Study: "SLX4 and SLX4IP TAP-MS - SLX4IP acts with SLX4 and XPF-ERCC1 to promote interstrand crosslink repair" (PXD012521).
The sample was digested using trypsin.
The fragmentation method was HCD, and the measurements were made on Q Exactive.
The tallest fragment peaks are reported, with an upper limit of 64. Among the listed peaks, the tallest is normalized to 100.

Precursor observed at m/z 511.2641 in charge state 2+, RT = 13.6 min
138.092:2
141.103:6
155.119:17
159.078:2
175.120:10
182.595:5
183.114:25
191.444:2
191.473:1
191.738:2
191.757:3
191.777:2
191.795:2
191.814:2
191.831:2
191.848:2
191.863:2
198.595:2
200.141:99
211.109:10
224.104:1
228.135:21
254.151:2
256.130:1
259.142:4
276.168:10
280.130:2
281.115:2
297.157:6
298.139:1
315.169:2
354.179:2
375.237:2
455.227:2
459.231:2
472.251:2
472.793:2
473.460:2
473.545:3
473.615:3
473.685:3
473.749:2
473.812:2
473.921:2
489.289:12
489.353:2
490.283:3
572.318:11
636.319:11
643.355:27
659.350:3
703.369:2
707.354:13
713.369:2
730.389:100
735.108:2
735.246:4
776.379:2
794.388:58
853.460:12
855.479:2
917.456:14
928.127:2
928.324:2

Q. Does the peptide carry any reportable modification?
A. Yes, it is modified: oxidation on M5.

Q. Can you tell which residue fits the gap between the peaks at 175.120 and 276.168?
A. That is a gap of 101.048, so it matches threonine (T) (residue mass 101.048).

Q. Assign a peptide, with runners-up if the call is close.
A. NLSAM(+15.99)NVTR
Chance of being right: 99%

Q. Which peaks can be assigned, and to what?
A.
y(1)+: 175.120
y(2)+: 276.168
y(3)+: 375.237
y(5)+: 636.319
y(6)+: 707.354
y(6)++: 354.179
y(7)+: 794.388
b(2)+: 228.135
b(3)+: 315.169
y(2)-NH3+: 259.142
y(4)-NH3+: 472.251
y(5)-CH4SO+: 572.318
y(6)-CH4SO+: 643.355
y(7)-CH4SO+: 730.389
y(7)-H2O+: 776.379
b(2)-NH3+: 211.109
b(3)-H2O+: 297.157
b(3)-NH3+: 298.139
a(2)+: 200.141
internal SA: 159.078